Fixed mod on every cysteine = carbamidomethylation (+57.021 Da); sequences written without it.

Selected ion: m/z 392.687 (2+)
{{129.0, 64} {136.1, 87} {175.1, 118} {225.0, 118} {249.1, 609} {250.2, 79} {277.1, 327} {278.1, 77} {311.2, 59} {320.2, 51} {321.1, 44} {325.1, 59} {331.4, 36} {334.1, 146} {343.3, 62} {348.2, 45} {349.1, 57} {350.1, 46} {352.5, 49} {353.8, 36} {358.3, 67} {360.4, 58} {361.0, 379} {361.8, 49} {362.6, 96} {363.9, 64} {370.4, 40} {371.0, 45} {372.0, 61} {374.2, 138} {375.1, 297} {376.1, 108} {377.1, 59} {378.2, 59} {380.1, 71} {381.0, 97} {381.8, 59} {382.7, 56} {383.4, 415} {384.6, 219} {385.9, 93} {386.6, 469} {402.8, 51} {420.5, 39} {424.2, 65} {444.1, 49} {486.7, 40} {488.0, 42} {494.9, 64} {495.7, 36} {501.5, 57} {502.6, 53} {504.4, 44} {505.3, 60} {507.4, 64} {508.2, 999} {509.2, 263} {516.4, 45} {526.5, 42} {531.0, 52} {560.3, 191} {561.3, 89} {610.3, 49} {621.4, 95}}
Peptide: not identified
Measured neutral mass: 783.359 Da

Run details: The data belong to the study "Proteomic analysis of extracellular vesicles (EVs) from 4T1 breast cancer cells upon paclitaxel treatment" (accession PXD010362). The sample derives from Mus musculus. Sample conditions: strain: 4T1; material: extracellular vesicles; treatment: vehicle (cremophor); time: 72 h; medium: EV-depleted medium with 5% FBS. The mass spectrometer used for acquisition was LTQ Orbitrap Elite. Fragment masses are of low resolution, good to about 0.5 m/z.